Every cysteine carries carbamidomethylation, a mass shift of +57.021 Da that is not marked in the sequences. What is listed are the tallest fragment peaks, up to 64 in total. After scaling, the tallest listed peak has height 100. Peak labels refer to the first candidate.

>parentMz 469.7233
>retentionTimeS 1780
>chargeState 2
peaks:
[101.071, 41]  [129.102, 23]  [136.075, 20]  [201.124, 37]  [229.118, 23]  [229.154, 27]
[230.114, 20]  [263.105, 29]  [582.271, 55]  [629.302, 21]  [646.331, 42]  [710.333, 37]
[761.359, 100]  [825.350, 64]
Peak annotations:
761.359	y(6)-CH4SO
825.350	y(6)
582.271	y(4)
646.331	y(5)-CH4SO
101.071	immonium Q
201.124	a(2)
710.333	y(5)
263.105	y(2)
229.118	b(2)
136.075	immonium Y
Best hit: IDQYRPM[Oxidation] (99%)
Chemical formula: C40H63N11O13S
Theoretical neutral mass: 937.4328 Da
Precursor error: -0.8 ppm
Backbone bonds with an ion: 4 of 6
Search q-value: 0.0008
Protein: Uncharacterized protein (EAY07_15810, A0AAW4ALW3)
Protein's organism: Vibrio anguillarum
Neutral mass: 937.432 Da
Specificity: one end was not made by the enzyme

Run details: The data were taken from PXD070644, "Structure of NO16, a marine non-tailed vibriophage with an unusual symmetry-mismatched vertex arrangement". Species listed for the study: Vibrio anguillarum and Elsinorevirus NO16. Conditions of this sample: strain: NO16; material: purified virions; extract: S-Trap trypsin digestion; genome: MH730557. Proteins were subjected to digestion with trypsin. Spectra were recorded on Orbitrap Exploris 240 using HCD fragmentation.